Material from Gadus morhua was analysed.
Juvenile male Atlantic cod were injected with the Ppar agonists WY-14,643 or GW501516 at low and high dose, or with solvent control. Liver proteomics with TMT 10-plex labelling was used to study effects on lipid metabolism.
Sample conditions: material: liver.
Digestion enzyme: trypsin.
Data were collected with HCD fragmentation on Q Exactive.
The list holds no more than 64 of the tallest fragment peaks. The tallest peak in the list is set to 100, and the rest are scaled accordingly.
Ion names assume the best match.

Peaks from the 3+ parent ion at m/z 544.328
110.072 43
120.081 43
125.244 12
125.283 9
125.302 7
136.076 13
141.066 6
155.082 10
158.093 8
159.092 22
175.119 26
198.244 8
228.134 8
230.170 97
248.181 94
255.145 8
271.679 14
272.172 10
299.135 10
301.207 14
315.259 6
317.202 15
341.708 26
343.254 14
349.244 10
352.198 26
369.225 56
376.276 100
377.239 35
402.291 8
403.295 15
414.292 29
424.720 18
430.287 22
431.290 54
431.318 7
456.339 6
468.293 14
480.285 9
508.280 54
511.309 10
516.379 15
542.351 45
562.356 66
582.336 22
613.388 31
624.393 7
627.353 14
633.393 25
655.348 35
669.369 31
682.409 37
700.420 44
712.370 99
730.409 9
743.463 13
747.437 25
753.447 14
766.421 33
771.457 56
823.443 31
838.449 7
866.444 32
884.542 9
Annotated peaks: y1+ at 376.28, y2+ at 562.36, y3+ at 633.39, y3++ at 317.20, y4+ at 747.44, b1+ at 301.21, b2+ at 414.29, b3+ at 542.35, b4+ at 613.39, b5+ at 700.42, b6+ at 771.46, b7+ at 884.54, y4-NH3+ at 730.41, b5-H2O+ at 682.41, b6-H2O+ at 753.45, a6+ at 743.46, imm W at 159.09, whole tag at 230.17
Sequence: [+229.1629]-ALQASALNAWK[+229.1629] 99%
PTMs: a TMT 6/10/11-plex tag on the N-terminus and a TMT 6/10/11-plex tag on K11
Calculated monoisotopic mass: 1629.9608 Da
Cleavages seen: 10 of 10
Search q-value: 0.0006
Precursor neutral mass: 1629.962 Da
Residues whose order the peaks leave open: none
Likely interfering peptide: [+229.1629]-FMFGPGPSNVPPR, charge 3, m/z 544.62; its peaks: y1+ at 175.12, y2+ at 272.17, y3+ at 369.23, y4+ at 468.29, b2+ at 508.28, y5+ at 582.34, b3+ at 655.35, y6+ at 669.37, b4+ at 712.37, y7+ at 766.42, y8+ at 823.44, b6+ at 866.44